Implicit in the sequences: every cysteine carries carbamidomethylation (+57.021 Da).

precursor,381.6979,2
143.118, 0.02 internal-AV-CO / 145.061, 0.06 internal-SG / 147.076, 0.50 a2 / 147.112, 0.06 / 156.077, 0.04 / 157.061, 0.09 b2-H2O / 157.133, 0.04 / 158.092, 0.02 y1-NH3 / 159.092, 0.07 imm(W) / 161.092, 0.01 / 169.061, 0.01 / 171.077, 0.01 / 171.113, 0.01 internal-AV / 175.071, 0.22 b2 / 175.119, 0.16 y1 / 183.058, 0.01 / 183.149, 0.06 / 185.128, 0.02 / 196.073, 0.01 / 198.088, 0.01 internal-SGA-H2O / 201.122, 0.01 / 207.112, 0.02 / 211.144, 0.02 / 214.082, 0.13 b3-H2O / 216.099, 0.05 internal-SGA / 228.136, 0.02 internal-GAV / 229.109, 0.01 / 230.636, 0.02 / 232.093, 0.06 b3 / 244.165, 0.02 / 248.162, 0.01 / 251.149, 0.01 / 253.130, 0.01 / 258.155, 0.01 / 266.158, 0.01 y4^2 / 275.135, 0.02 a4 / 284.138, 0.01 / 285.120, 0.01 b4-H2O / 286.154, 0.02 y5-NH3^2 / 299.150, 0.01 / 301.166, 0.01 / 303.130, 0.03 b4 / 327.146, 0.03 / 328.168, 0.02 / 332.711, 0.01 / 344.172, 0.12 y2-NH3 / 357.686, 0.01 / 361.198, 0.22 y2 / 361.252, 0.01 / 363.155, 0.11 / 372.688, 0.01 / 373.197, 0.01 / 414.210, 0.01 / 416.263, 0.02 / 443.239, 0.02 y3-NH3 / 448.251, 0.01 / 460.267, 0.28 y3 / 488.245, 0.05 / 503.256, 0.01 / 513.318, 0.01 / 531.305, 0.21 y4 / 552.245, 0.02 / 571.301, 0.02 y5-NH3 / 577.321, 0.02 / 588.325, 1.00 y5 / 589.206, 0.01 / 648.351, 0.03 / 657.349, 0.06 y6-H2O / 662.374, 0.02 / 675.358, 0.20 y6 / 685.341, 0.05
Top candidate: SSGAVWR
Assignment confidence: high, 99%
Elemental formula: C33H51N11O10 | Error: -1.0 ppm | Matched intensity: 79% | Bond coverage: 6 of 6 | Measured neutral mass: 761.381 Da | Stretches of unproven order: none

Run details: The biological material was derived from Mus musculus. Sample conditions: genotype: wild type; material: platelet releasate; treatment: thrombin 0.5 U/ml; time: 5 min; sex: male. Protease used: trypsin. The measurements used Q Exactive HF as the mass spectrometer and HCD for fragmentation.